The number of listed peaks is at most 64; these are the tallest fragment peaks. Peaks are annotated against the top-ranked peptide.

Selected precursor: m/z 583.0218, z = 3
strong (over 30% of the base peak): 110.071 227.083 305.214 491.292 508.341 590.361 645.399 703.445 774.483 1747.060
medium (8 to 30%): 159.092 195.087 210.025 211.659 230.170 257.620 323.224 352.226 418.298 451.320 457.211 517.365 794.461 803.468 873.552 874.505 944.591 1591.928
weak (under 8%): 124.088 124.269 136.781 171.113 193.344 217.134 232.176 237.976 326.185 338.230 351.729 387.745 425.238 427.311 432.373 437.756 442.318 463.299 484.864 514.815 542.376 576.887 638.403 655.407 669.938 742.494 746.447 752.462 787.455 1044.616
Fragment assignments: 110.07 (immonium H); 159.09 (immonium W); 171.11 (internal AV); 195.09 (internal HG); 305.21 (tag ion); 437.76 (y6^2); 451.32 (y1); 463.30 (a1); 491.29 (b1); 508.34 (y2); 590.36 (b2); 645.40 (y3); 703.45 (b3); 746.45 (y4); 774.48 (b4); 803.47 (y5); 873.55 (b5); 874.51 (y6); 944.59 (b6); 1044.62 (y8); 1747.06 (precursor)
Potential peptides:
1) (tmtpro)-WVLAVAGTHGK(tmtpro) (confidence 0.99)
Calculated mass: 1746.0438 Da; Precursor error: -0.1 ppm; Neutral mass: 1746.044 Da; Order not shown by the fragments: none

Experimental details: Proteolytic enzyme: trypsin. Instrument used: Orbitrap Exploris 480. Fragment m/z values are singly charged equivalents where a charge could be assigned, and as recorded otherwise.